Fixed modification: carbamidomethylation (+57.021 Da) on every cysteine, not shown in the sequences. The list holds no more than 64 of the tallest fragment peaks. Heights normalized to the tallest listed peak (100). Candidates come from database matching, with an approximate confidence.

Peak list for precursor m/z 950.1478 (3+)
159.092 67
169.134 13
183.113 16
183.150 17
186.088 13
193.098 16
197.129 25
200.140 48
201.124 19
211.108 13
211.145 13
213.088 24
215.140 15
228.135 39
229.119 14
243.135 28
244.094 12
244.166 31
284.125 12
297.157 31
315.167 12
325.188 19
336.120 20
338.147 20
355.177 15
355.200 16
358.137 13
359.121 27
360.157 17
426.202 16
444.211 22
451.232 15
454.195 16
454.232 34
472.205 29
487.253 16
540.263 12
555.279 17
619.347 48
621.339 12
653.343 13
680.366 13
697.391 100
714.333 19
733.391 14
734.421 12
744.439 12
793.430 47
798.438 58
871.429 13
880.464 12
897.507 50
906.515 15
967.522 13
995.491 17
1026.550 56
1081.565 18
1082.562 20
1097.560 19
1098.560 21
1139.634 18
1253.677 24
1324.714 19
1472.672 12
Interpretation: GAN(+0.98)DIIEIEVDPAWANLEVTPLNEPK, probability 0.95
Formula: C127H198N30O44
Bonds covered: 13 of 25
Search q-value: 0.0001
Measured neutral mass: 2847.422 Da
Order not shown by the fragments: G1-N3, I6-E7, I8-W14, P21-L22, N23-E24, P25-K26
Assigned peaks:
159.09	imm. W
244.09	b3
244.17	y2
284.13	internal-DPA
325.19	internal-PLN
355.18	internal-PAW
355.20	y3-H2O
359.12	b4
444.21	a5
454.20	b5-H2O
454.23	internal-PLNE
472.21	b5
487.25	y4
653.34	internal-PAWANL
680.37	y6-NH3
697.39	y6
714.33	b7
798.44	y7
897.51	y8
1026.55	y9
1139.63	y10
1253.68	y11
1324.71	y12

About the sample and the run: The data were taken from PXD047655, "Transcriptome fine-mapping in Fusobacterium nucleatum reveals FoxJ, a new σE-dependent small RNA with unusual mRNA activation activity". Species of origin: Fusobacterium nucleatum subsp. nucleatum ATCC 23726. Sample conditions: strain: ATCC 23726; material: cells; genome: NZ_CP028109.1. Enzyme: trypsin. MS instrument: Orbitrap Fusion | fragmentation: HCD.